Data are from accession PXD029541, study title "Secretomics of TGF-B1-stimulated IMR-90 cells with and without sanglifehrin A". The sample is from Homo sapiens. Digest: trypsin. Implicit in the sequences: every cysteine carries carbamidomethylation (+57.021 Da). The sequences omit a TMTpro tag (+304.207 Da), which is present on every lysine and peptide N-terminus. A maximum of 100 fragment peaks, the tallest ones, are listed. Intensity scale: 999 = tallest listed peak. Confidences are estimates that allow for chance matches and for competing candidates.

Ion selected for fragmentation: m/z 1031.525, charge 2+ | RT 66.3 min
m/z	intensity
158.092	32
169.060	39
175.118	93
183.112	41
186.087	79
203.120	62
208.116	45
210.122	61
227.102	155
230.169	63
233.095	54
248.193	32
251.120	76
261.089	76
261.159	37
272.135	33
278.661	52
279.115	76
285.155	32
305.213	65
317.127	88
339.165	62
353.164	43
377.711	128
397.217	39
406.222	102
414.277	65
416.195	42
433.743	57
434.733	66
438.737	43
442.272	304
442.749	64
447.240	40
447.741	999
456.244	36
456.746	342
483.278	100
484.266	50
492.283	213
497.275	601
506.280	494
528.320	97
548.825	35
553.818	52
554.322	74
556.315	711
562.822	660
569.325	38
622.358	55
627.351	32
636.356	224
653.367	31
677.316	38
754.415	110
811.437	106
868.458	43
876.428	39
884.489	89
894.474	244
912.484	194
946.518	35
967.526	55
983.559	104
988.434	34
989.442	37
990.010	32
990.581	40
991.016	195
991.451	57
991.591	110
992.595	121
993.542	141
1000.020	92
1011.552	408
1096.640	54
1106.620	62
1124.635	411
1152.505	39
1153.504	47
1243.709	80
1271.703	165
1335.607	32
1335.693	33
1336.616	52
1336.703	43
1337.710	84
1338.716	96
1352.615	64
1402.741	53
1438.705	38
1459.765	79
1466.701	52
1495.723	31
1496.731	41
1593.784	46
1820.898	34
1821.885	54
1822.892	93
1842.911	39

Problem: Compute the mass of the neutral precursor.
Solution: Neutral mass = 2 × (m/z − 1.00728) = 2061.035 Da.

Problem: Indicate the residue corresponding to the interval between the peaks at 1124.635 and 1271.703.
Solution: Taking the difference yields 147.068, in agreement with phenylalanine (F), residue mass 147.068.

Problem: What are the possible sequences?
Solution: HNPTGTVLFMGQVMEP - 99%

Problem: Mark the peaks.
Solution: b1+ at 442.272, b2+ at 556.315, b3+ at 653.367, b4+ at 754.415, b5+ at 811.437, b6+ at 912.484, b7+ at 1011.552, b8+ at 1124.635, b8++ at 562.822, b9+ at 1271.703, b9++ at 636.356, b10+ at 1402.741, b11+ at 1459.765, y2-H2O+ at 227.102, b6-H2O+ at 894.474, b7-H2O+ at 993.542, b8-H2O+ at 1106.620, b8-H2O++ at 553.818, b9-H2O++ at 627.351, a1+ at 414.277, a2+ at 528.320, a6+ at 884.489, a7+ at 983.559, a8+ at 1096.640, a9+ at 1243.709, internal-GQV at 285.155, internal-MGQ at 317.127, internal-MGQV at 416.195, internal-PTGTV at 456.244, internal-PTGTVL at 569.325, whole tag at 305.213

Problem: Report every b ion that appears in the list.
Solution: b1, b2, b3, b4, b5, b6, b7, b8, b9, b10 and b11.